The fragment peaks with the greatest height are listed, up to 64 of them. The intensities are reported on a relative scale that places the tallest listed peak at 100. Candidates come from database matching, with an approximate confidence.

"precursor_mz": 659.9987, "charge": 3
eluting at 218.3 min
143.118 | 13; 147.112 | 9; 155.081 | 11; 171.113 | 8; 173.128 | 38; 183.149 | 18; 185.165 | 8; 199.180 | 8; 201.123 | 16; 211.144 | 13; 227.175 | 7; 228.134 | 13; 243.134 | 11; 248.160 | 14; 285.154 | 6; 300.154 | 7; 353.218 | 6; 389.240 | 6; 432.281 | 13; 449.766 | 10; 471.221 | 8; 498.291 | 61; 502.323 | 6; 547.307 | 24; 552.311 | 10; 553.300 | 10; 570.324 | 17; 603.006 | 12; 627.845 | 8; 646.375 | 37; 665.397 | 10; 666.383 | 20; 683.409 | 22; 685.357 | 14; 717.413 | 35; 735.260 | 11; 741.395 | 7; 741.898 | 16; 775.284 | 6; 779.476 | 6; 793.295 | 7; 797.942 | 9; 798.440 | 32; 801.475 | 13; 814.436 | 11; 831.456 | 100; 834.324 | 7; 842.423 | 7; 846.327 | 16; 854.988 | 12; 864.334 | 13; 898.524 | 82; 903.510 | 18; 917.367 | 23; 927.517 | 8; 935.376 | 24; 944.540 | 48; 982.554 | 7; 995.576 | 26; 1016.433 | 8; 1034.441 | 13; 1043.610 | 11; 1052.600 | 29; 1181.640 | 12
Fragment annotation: 831.456 = y8, 944.540 = y9, 173.128 = a2, 646.375 = y6, 717.413 = y7, 547.307 = y5, 935.376 = b9, 917.367 = b9-H2O, 201.123 = b2, 846.327 = b8-H2O, 248.160 = y2, 143.118 = AV-CO internal, 1034.441 = b10, 864.334 = b8, 432.281 = y4, 228.134 = IN internal, 814.436 = y8-NH3, 1043.610 = y10, 147.112 = y1, 1016.433 = b10-H2O, 927.517 = y9-NH3, 171.113 = AV internal, 793.295 = b7, 300.154 = DAI internal, 285.154 = NAV internal, 775.284 = b7-H2O
Suggested sequence: SLSC[Carbamidomethyl]TDEAAVINAVDAITK (confidence 99%)
Error: +0.9 ppm
Cleavages seen: 12 of 18
Measured neutral mass: 1976.974 Da
Order not fixed by the main ion series: S1-L2, S3-E7, A16-I17

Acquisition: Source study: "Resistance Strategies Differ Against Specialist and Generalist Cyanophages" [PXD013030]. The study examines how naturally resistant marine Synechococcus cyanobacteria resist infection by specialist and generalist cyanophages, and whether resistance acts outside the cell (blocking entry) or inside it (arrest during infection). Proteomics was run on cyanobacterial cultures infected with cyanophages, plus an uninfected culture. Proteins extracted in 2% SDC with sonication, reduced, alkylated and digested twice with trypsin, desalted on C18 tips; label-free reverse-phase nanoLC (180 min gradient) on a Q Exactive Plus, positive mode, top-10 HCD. Sample conditions: organism: Synechococcus; treatment: cyanophage infection. enzyme=trypsin. Fragmentation method: HCD.